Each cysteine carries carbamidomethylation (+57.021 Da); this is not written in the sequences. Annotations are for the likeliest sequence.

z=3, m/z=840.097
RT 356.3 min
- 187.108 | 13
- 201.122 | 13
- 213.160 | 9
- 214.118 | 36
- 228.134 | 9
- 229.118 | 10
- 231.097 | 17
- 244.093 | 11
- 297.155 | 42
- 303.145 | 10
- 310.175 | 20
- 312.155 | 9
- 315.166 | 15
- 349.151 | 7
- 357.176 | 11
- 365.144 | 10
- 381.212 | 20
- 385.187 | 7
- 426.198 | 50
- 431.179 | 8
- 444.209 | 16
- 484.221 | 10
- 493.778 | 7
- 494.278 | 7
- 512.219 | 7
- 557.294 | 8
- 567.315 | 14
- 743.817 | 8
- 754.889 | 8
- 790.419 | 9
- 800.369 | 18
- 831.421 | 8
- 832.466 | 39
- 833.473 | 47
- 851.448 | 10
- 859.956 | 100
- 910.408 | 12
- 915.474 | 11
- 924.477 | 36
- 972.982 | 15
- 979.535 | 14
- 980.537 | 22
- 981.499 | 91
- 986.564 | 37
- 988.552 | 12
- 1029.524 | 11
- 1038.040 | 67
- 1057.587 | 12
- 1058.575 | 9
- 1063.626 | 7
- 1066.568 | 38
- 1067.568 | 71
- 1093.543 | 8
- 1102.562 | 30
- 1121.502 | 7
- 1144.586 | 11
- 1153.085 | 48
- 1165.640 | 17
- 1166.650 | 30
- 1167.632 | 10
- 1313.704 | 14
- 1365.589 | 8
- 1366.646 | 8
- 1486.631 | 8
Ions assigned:
310.175,y2 +YK
381.212,y3 +A
567.315,y5 +SV
1063.626,y9
754.889,y13++
859.956,y15++ +PL
924.477,y16++ +E
981.499,y17++ +N
1038.040,y18++ +L
1102.562,y19++ +E
1153.085,y20++ +T
214.118,b2 +[Carbamyl]-AV
315.166,b3 +T
444.209,b4 +E
557.294,b5 +L
851.448,y15-NH3++
915.474,y16-H2O++
972.982,y17-NH3++
1029.524,y18-NH3++
297.155,b3-H2O
426.198,b4-H2O
187.108,int(SV)
201.122,int(VT)
228.134,int(LN)
231.097,int(TE)
244.093,int(NE)
357.176,int(ELN)
Call: [Carbamyl]-AVTELNEPLSNEDRNLLSVAYK - 99%
Modified residues: carbamylation on the N-terminus; Chemical formula: C108H176N30O39; Bond coverage: 11 of 21; Protein's organism: Homo sapiens; Neutral mass: 2517.269 Da; Residues whose order the peaks leave open: A1-V2, P8-L9, S10-D13, R14-L17, S18-V19, Y21-K22

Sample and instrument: Organism: Homo sapiens. Digestion protease: trypsin. Spectra were acquired by HCD fragmentation.